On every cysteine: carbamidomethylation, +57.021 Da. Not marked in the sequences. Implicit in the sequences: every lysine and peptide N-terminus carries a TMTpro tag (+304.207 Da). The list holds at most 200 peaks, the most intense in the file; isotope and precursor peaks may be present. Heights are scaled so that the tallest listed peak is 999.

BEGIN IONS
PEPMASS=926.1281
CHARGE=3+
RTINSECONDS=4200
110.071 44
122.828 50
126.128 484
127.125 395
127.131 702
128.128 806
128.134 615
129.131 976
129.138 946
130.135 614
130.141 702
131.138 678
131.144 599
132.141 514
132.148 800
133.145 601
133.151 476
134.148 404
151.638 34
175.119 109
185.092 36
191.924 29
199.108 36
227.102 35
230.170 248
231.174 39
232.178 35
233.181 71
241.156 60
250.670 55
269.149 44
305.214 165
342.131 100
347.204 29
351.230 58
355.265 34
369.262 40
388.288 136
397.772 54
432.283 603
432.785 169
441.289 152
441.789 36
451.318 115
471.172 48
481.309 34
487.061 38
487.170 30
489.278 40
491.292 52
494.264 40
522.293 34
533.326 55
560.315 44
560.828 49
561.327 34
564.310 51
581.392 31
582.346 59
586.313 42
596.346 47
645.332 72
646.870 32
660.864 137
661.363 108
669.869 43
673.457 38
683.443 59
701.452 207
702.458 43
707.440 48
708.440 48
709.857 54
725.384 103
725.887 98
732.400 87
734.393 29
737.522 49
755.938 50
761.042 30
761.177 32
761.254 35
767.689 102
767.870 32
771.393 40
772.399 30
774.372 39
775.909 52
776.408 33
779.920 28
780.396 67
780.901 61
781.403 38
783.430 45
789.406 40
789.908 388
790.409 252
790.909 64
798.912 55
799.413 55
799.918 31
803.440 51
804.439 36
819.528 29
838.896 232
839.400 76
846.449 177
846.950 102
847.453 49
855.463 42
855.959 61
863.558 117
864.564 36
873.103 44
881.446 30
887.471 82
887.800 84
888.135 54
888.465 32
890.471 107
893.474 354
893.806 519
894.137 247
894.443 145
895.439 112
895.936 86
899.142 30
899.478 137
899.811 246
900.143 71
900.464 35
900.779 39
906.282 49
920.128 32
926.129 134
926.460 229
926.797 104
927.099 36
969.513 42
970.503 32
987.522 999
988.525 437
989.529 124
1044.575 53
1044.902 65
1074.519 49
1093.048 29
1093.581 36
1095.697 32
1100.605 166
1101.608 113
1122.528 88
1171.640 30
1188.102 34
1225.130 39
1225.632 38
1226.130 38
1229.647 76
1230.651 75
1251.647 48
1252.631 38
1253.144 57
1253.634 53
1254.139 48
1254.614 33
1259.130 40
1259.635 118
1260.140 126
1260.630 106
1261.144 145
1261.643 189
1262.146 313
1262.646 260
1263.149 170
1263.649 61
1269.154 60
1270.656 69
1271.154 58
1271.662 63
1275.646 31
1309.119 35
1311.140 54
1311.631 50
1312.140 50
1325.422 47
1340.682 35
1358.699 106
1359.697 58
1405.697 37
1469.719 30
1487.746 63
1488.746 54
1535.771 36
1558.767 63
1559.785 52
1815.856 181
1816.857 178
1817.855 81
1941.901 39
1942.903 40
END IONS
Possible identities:
1) KGS(+79.97)PCAEEELPSAATAAATAR (near certain, 99%)
Mods: phosphorylation on S3 | Molecular formula: C101[13C]14H193N28[15N]4O42PS | Calculated mass: 2775.3760 Da | Matched intensity: 71% | Backbone bonds with an ion: 16 of 20 | Taxon: Mus musculus | Residues whose order the peaks leave open: P4-C5, A14-T15, T19-A20
Peaks accounted for: 987.52 y11 | 129.13 reporter | 129.14 reporter | 128.13 reporter | 132.15 reporter | 127.13 reporter | 130.14 reporter | 131.14 reporter | 128.13 reporter | 130.14 reporter | 432.28 b3-H3PO4(2+) | 133.15 reporter | 131.14 reporter | 893.81 parent-H3PO4(3+)+i | 132.14 reporter | 126.13 reporter | 133.15 reporter | 988.53 y11+i | 134.15 reporter | 127.13 reporter | 789.91 b9-H3PO4(2+) | 893.47 parent-H3PO4(3+) | 790.41 b9-H3PO4(2+)+i | 894.14 parent-H3PO4(3+)+2i | 838.90 b9(2+) | 926.46 parent(3+)+i | 1815.86 y18 | 1816.86 y18+i | 846.45 b10-H3PO4(2+) | 432.79 b3-H3PO4(2+)+i | 1100.61 y12 | 305.21 whole tag | 660.86 b7-H3PO4(2+) | 926.13 parent(3+) | 989.53 y11+2i | 863.56 b3-H3PO4 | 1101.61 y12+i | 175.12 y1 | 661.36 b7-H3PO4(2+)+i | 890.47 y10 | 1358.70 y14 | 926.80 parent(3+)+2i | 725.38 b8-H3PO4(2+) | 846.95 b10-H3PO4(2+)+i | 725.89 b8-H3PO4(2+)+i | 732.40 y8 | 1817.86 y18+2i | 839.40 b9(2+)+i | 1229.65 y13 | 1230.65 y13+i | 645.33 b6(2+) | 790.91 b9-H3PO4(2+)+2i | 1558.77 y16 | 1487.75 y15 | 1359.70 y14+i | 1488.75 y15+i | 709.86 b7(2+) | 397.77 b2(2+) | 803.44 y9 | 560.83 b5-H3PO4(2+) | 847.45 b10-H3PO4(2+)+2i | 737.52 b1 | 596.35 b6-H3PO4(2+) | 560.32 y6 | 969.51 y11-H2O | 1942.90 y20-H3PO4+i | 369.26 b1(2+) | 489.28 y5 | 494.26 y11(2+) | 1941.90 y20-H3PO4 | 774.37 b8(2+) | 804.44 y9+i | 185.09 int PS | 864.56 b3-H3PO4+i | 1340.68 y14-H2O | 561.33 b5-H3PO4(2+)+i | 970.50 y11-NH3 | 920.13 parent-H2O(3+) | 1469.72 y15-H2O | 347.20 y3

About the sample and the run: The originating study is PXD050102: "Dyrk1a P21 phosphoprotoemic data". Sample from Mus musculus. Sample conditions: material: whole brain; time: postnatal day 21; extract: phosphopeptide immunoaffinity enrichment. The proteins had been digested by trypsin. Tandem mass spectra were obtained on Orbitrap Fusion by means of HCD fragmentation.